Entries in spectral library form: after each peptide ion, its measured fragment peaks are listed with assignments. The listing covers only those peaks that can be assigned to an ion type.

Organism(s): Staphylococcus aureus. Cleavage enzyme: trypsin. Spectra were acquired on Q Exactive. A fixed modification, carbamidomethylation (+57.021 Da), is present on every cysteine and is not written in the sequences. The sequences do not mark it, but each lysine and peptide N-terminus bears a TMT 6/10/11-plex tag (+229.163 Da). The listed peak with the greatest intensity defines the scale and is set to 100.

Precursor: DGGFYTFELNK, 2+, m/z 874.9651
102.055; I=4 (imm(E))
120.081; I=8 (imm(F))
136.076; I=6 (imm(Y))
230.170; I=100 (intact tag)
345.197; I=26 (b1)
376.275; I=33 (y1)
402.218; I=7 (b2)
459.239; I=15 (b3)
490.318; I=18 (y2)
578.312; I=15 (a4)
603.402; I=17 (y3)
606.308; I=20 (b4)
732.446; I=10 (y4)
741.376; I=8 (a5)
769.371; I=14 (b5)
852.403; I=4 (b6-H2O)
870.412; I=8 (b6)
879.511; I=11 (y5)
980.560; I=11 (y6)
989.495; I=4 (a7)
1017.484; I=6 (b7)
1118.535; I=4 (a8)
1143.629; I=6 (y7)
1146.529; I=16 (b8)
1259.617; I=6 (b9)
1404.744; I=4 (y10)
Probability correct: 99%

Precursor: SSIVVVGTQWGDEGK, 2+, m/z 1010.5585
230.170; I=49 (intact tag)
289.207; I=6 (a1)
300.192; I=2 (internal SIV)
317.202; I=18 (b1)
376.239; I=7 (a2)
376.276; I=14 (y1)
386.223; I=4 (b2-H2O)
404.234; I=39 (b2)
433.297; I=37 (y2)
489.323; I=27 (a3)
499.307; I=7 (b3-H2O)
517.318; I=66 (b3)
544.329; I=7 (y3-H2O)
562.339; I=47 (y3)
588.391; I=10 (a4)
616.386; I=100 (b4)
677.366; I=10 (y4)
687.459; I=8 (a5)
715.454; I=82 (b5)
734.387; I=31 (y5)
786.528; I=3 (a6)
814.523; I=39 (b6)
871.544; I=11 (b7)
920.466; I=26 (y6)
944.598; I=2 (a8)
954.581; I=2 (b8-H2O)
972.593; I=7 (b8)
1001.554; I=2 (precursor-H2O++)
1030.515; I=2 (y7-H2O)
1031.500; I=7 (y7-NH3)
1048.527; I=7 (y7)
1082.640; I=4 (b9-H2O)
1100.651; I=7 (b9)
1149.572; I=10 (y8)
1188.583; I=3 (y9-H2O)
1206.594; I=42 (y9)
1286.733; I=2 (b10)
1305.661; I=25 (y10)
1404.731; I=16 (y11)
1458.776; I=4 (b12)
1503.801; I=8 (y12)
Probability correct: 99%

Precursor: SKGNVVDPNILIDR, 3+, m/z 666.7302
112.087; I=3 (imm(R-NH3))
157.108; I=1 (y1-H2O)
158.092; I=4 (y1-NH3)
175.119; I=53 (y1)
184.108; I=1 (internal PN-CO)
199.180; I=2 (internal IL-CO)
212.103; I=11 (internal PN)
227.175; I=2 (internal IL)
230.170; I=15 (intact tag)
273.119; I=5 (y2-NH3)
290.145; I=4 (y2)
317.202; I=3 (b1)
325.186; I=10 (internal PNI)
327.129; I=2 (internal DPN)
386.203; I=2 (y3-NH3)
403.229; I=4 (y3)
438.270; I=6 (internal PNIL)
440.213; I=2 (internal DPNI)
516.312; I=6 (y4)
551.354; I=2 (internal PNILI)
629.398; I=4 (y5)
646.464; I=3 (a2)
660.725; I=2 (precursor-H2O+++)
674.459; I=3 (b2)
703.485; I=1 (a3)
726.413; I=2 (y6-NH3)
731.480; I=2 (b3)
817.528; I=8 (a4)
822.483; I=1 (y7-H2O)
823.468; I=3 (y7-NH3)
840.492; I=100 (y7)
845.523; I=30 (b4)
916.596; I=33 (a5)
944.591; I=27 (b5)
955.519; I=7 (y8)
1015.665; I=6 (a6)
1043.660; I=17 (b6)
1054.587; I=4 (y9)
1141.663; I=3 (b7-NH3)
1158.687; I=99 (b7)
1255.738; I=3 (b8)
1324.720; I=2 (y12)
1341.786; I=3 (a9)
1369.782; I=28 (b9)
1454.872; I=3 (a10)
1482.865; I=8 (b10)
1595.947; I=2 (b11)
Probability correct: 99%

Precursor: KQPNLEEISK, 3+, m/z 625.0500
102.055; I=6 (imm(E))
212.103; I=11 (internal PN)
230.170; I=97 (intact tag)
376.276; I=51 (y1)
559.433; I=13 (a1)
576.392; I=50 (y3)
587.428; I=44 (b1)
619.046; I=17 (precursor-H2O+++)
687.424; I=9 (y4-H2O)
687.492; I=48 (a2)
715.486; I=81 (b2)
812.540; I=5 (b3)
816.467; I=10 (y5-H2O)
834.477; I=45 (y5)
898.587; I=33 (a4)
926.582; I=11 (b4)
947.562; I=20 (y6)
1011.673; I=54 (a5)
1039.667; I=40 (b5)
1061.605; I=8 (y7)
1140.714; I=21 (a6)
1151.691; I=10 (b6-NH3)
1158.658; I=38 (y8)
1168.709; I=78 (b6)
1269.695; I=6 (y9-NH3)
1269.759; I=22 (a7)
1280.724; I=8 (b7-NH3)
1286.717; I=5 (y9)
1297.752; I=100 (b7)
1497.867; I=8 (b9)
Probability correct: 99%

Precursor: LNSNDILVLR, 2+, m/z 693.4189
112.087; I=7 (imm(R-NH3))
158.092; I=12 (y1-NH3)
175.119; I=72 (y1)
185.165; I=4 (internal LV-CO)
213.159; I=5 (internal LV)
227.175; I=4 (internal IL)
230.170; I=58 (intact tag)
271.176; I=18 (y2-NH3)
288.203; I=71 (y2)
315.259; I=14 (a1)
343.254; I=18 (b1)
370.244; I=5 (y3-NH3)
387.271; I=4 (y3)
431.151; I=3 (internal NSND)
457.297; I=11 (b2)
500.355; I=5 (y4)
544.329; I=4 (b3)
613.439; I=57 (y5)
658.371; I=5 (b4)
684.414; I=4 (precursor-H2O++)
728.466; I=4 (y6)
756.373; I=8 (b5-NH3)
773.398; I=100 (b5)
842.509; I=4 (y7)
869.452; I=3 (b6-NH3)
886.482; I=42 (b6)
929.540; I=10 (y8)
971.572; I=3 (a7)
982.539; I=2 (b7-NH3)
999.566; I=38 (b7)
1026.557; I=7 (y9-NH3)
1043.583; I=27 (y9)
1098.634; I=17 (b8)
Probability correct: 99%